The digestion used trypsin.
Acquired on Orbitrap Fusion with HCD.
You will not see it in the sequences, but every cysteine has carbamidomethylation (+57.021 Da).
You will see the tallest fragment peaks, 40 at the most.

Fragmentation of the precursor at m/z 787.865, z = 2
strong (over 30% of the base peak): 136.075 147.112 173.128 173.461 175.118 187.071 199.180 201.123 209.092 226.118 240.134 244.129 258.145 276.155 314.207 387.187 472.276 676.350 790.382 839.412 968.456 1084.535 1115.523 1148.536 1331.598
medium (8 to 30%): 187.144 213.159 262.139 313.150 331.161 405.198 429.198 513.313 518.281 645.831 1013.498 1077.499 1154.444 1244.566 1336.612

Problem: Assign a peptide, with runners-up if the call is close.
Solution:
1) DKSEFEYGTLEEK (confidence 99%)

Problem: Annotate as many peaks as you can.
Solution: 147.11 y1 | 276.16 y2 | 405.20 y3 | 518.28 y4 | 676.35 y6 | 839.41 y7 | 968.46 y8 | 1115.52 y9 | 1244.57 y10 | 1331.60 y11 | 244.13 b2 | 331.16 b3 | 258.15 y2-H2O | 387.19 y3-H2O | 226.12 b2-H2O | 313.15 b3-H2O | 136.08 immonium Y
Likely also present: TVLIANTSDM[+15.9949]PVAAR (2+, m/z 787.91): 175.12 y1 | 201.12 b2 | 314.21 b3 | 513.31 y5 | 1077.50 y10 | 1148.54 y11